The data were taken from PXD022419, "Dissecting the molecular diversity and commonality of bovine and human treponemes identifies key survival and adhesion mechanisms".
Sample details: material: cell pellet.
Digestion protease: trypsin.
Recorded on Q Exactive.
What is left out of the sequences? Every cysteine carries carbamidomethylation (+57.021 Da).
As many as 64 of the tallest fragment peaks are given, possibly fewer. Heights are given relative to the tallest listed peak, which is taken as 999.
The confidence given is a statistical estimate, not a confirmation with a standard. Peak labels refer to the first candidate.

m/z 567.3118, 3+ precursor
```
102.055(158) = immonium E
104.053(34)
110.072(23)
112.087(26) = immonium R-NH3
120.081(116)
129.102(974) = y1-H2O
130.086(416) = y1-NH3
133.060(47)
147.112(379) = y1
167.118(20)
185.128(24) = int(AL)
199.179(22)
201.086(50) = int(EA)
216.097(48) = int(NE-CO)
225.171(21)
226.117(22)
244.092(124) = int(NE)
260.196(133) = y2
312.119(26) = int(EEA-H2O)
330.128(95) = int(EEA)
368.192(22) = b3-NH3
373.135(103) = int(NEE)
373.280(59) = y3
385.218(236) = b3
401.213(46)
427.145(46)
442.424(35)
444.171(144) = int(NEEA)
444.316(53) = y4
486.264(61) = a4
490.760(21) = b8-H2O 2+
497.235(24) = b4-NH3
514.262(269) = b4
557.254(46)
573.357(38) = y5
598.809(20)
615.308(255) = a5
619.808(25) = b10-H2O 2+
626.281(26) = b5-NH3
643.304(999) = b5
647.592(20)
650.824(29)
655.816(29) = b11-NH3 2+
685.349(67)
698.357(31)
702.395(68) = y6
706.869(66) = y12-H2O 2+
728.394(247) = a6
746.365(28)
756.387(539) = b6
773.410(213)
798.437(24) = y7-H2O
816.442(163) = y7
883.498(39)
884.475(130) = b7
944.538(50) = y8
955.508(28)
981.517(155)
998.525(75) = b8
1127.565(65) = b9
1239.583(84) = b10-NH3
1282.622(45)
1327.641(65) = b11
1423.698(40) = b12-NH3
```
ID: RLDEEIKNEEALIK [near certain, 99%]
Elemental formula: C73H126N20O26 | Theoretical neutral mass: 1698.9152 Da | Mass error: -1.0 ppm | Share of listed intensity explained: 85% | Precursor neutral mass: 1698.914 Da